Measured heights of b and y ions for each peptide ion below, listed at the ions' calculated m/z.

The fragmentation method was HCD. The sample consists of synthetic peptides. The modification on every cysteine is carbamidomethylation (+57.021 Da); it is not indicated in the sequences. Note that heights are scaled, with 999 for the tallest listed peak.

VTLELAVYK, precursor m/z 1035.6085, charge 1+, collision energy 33
{147.113, 132} y1
{201.123, 119} b2
{310.176, 440} y2
{314.207, 95} b3
{409.245, 416} y3
{443.250, 601} b4
{480.282, 488} y4
{556.334, 332} b5
{593.366, 323} y5
{627.371, 999} b6
{722.408, 113} y6
{726.440, 218} b7
{835.492, 90} y7
{889.503, 32} b8
{936.540, 44} y8

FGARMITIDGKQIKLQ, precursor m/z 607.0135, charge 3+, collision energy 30
{147.076, 999} y1
{205.097, 27} b2
{260.160, 232} y2
{276.134, 230} b3
{379.250, 34} y6^2+
{388.255, 167} y3
{389.207, 148} b7^2+
{407.761, 431} y7^2+
{432.235, 17} b4
{465.274, 106} y8^2+
{501.340, 150} y4
{503.263, 35} b9^2+
{521.816, 24} y9^2+
{563.276, 18} b5
{595.821, 47} b11^2+
{629.398, 187} y5
{659.850, 150} b12^2+
{676.360, 122} b6
{716.392, 145} b13^2+
{777.408, 260} b7
{780.440, 144} b14^2+
{814.515, 79} y7
{836.982, 355} b15^2+
{890.492, 131} b8
{929.541, 169} y8
{1005.519, 291} b9
{1062.540, 89} b10
{1190.635, 51} b11

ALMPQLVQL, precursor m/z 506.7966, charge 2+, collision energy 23
{132.102, 999} y1
{185.128, 318} b2
{260.160, 320} y2
{359.229, 237} y3
{654.364, 428} b6
{697.424, 521} y6
{753.433, 355} b7
{881.491, 476} b8

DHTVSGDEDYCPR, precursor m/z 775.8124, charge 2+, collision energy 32
{253.093, 999} b2
{272.172, 80} y2
{354.141, 321} b3
{432.202, 33} y3
{453.209, 47} b4
{540.241, 33} b5
{595.266, 344} y4
{710.293, 57} y5
{712.290, 21} b7
{718.299, 50} y12^2+
{839.335, 177} y6
{841.332, 12} b8
{954.362, 55} y7
{956.359, 31} b9
{1011.384, 235} y8
{1098.416, 727} y9
{1197.484, 477} y10
{1279.453, 12} b11
{1298.532, 554} y11

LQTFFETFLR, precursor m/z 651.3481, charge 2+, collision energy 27
{175.119, 47} y1
{242.150, 582} b2
{288.203, 27} y2
{343.198, 139} b3
{406.719, 10} y6^2+
{435.271, 41} y3
{480.253, 10} y7^2+
{490.266, 13} b4
{530.777, 10} y8^2+
{536.319, 122} y4
{594.806, 26} y9^2+
{637.334, 4} b5
{665.362, 181} y5
{766.377, 2} b6
{812.430, 352} y6
{867.425, 2} b7
{959.499, 291} y7
{1060.546, 999} y8
{1188.605, 15} y9

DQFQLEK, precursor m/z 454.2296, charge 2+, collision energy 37
{147.113, 999} y1
{244.093, 925} b2
{259.153, 81} y4^2+
{276.155, 310} y2
{332.687, 5} y5^2+
{389.239, 968} y3
{391.161, 106} b3
{517.298, 276} y4
{632.304, 6} b5
{664.366, 503} y5
{792.425, 5} y6

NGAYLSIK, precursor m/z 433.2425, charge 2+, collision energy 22
{147.113, 180} y1
{172.072, 330} b2
{243.109, 260} b3
{260.197, 51} y2
{312.192, 151} y5^2+
{347.229, 358} y3
{376.221, 22} y7^2+
{406.172, 23} b4
{460.313, 378} y4
{623.376, 999} y5
{694.413, 332} y6
{751.435, 436} y7